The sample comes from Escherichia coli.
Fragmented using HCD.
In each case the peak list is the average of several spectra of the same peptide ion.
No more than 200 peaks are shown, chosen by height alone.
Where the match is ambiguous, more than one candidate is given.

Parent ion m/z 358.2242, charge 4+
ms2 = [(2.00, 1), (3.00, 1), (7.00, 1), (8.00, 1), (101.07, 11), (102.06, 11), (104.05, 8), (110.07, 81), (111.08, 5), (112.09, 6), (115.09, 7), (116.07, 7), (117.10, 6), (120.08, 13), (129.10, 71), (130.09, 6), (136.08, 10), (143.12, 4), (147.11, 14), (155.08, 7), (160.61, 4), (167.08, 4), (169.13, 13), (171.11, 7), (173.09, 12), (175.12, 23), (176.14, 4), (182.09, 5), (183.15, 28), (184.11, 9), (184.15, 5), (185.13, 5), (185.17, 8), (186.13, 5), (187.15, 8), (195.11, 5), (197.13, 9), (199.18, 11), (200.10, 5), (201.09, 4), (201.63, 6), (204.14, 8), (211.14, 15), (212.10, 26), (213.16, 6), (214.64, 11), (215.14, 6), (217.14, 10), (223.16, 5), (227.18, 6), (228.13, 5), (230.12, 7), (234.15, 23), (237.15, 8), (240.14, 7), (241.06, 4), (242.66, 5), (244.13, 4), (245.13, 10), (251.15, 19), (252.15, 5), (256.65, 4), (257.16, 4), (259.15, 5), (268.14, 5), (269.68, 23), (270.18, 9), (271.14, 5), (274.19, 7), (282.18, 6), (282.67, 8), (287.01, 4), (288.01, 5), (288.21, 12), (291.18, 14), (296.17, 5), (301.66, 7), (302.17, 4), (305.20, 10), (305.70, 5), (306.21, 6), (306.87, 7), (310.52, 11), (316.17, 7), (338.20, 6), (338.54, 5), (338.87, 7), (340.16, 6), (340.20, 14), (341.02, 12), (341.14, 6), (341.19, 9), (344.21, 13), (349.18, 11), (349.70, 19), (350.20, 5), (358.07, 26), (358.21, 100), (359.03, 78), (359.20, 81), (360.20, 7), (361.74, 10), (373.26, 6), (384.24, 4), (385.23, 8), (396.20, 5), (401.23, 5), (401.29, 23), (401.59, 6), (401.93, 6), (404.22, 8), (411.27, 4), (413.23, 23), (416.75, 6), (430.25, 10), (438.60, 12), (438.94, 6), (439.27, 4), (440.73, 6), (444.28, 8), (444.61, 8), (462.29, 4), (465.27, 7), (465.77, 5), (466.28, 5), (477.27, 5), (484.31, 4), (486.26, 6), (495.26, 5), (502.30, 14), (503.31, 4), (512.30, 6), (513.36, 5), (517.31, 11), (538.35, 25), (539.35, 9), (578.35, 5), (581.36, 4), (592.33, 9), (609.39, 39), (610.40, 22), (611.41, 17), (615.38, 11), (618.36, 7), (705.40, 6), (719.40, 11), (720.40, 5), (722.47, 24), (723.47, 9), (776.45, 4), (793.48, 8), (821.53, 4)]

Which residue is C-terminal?
R = arginine.

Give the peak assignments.
y1	175.12
y2	288.21
y3	401.29
y4	538.35
y4(2+)	269.68
y5	609.39
y5(2+)	305.20
y6	722.47
y6(2+)	361.74
y7(2+)	411.27
y8(3+)	306.87
y10(3+)	401.59
y11(3+)	444.28
b2	228.13
b3	384.24
b4	512.30
b4(2+)	256.65
b3-NH3(2+)	184.11
b5-NH3	592.33
a4	484.31
internal QRQ	413.23
imm(Q)	101.07
imm(H)	110.07
imm(R-NH3)	112.09
imm(H) isotope	111.08
y4(2+) isotope	270.18
y10(3+) isotope	401.93
y11(3+) isotope	444.61
y4 isotope	539.35
y6 isotope	723.47

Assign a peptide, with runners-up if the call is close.
VQRQPVIAHLIR [99%]

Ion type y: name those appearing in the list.
y1, y2, y3, y4, y5, y6, y7, y8, y10 and y11.

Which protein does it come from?
Inner membrane protein YhjD (yhjD, P37642), residues 45 to 56.

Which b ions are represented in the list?
b2, b3 and b4.